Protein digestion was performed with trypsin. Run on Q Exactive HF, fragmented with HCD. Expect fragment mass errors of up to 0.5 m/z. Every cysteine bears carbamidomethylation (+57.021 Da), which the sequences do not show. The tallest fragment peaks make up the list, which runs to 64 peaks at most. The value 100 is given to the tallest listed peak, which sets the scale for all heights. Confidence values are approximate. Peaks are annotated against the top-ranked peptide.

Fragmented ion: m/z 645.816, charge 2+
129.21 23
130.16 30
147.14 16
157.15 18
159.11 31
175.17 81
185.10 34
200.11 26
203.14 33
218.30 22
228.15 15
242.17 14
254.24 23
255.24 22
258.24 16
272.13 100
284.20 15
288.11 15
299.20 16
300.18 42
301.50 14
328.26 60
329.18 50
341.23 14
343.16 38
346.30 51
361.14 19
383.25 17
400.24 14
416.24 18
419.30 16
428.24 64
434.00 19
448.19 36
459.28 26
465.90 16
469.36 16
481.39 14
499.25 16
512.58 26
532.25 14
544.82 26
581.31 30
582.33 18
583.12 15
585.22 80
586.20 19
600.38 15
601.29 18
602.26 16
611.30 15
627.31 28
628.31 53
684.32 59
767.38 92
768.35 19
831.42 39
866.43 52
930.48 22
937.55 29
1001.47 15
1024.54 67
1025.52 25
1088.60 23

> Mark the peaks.
288.11 y2, 448.19 y3, 585.22 y4, 684.32 y5, 831.42 y6, 416.24 y6++, 930.48 y7, 465.90 y7++, 1001.47 y8, 1088.60 y9, 544.82 y9++, 203.14 b2, 361.14 b4, 157.15 y1-H2O, 185.10 b2-H2O, 272.13 b3-H2O, 175.17 y1 or a2, 343.16 b4-H2O or y5++, 586.20 y4 M+1

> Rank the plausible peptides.
1. TTSAVM[Oxidation]VHCLR, confident, 99%